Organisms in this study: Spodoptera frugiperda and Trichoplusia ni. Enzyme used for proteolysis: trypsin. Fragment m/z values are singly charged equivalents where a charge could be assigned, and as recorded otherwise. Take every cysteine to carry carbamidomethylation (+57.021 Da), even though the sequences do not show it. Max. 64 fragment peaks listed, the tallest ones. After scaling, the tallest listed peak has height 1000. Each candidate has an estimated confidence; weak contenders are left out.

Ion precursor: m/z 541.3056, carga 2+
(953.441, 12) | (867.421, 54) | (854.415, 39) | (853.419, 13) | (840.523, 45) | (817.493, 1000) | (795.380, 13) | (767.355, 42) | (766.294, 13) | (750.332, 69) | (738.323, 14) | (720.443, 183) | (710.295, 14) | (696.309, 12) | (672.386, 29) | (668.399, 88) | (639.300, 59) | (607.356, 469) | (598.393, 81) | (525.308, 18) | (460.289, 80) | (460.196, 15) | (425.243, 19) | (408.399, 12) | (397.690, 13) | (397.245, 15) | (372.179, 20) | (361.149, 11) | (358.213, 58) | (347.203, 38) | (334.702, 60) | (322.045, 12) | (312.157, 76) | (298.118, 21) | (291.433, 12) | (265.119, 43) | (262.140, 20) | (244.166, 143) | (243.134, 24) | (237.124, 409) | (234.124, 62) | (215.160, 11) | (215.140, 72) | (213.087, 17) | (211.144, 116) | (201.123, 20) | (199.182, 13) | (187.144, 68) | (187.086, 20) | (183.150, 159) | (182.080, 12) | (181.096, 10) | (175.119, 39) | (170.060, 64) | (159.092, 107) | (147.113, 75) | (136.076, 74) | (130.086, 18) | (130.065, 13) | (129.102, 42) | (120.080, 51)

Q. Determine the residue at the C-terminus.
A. R (arginine).

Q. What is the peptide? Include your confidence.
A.
1. TYPLFITAR	0.99

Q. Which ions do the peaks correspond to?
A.
* 175.12 = y1
* 347.20 = y3
* 460.29 = y4
* 607.36 = y5
* 720.44 = y6
* 817.49 = y7
* 265.12 = b2
* 237.12 = a2
* 183.15 = PL-28 internal
* 187.14 = IT-28 internal
* 211.14 = PL internal
* 215.14 = IT internal
* 358.21 = PLF internal
* 120.08 = imm. F
* 136.08 = imm. Y

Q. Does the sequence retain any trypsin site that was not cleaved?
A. No missed cleavages.

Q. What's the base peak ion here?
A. m/z 817.493 is due to y7, that is, the last 7 residues (PLFITAR), charge 1+.